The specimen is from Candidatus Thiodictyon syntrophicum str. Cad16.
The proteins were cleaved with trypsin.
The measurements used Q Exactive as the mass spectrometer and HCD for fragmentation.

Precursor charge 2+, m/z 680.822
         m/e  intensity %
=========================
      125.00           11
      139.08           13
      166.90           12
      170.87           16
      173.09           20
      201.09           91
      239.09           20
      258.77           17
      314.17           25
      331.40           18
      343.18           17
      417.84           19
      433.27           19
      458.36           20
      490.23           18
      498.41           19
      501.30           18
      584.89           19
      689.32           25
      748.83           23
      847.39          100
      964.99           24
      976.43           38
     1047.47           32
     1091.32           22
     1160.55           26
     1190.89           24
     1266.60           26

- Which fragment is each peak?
  490.23 is y4 | 689.32 is y6 | 847.39 is y8 | 976.43 is y9 | 1047.47 is y10 | 1160.55 is y11 | 201.09 is b2 | 314.17 is b3 | 173.09 is a2

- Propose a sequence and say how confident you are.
  #1 EALAESAAQARDE (confidence 99%)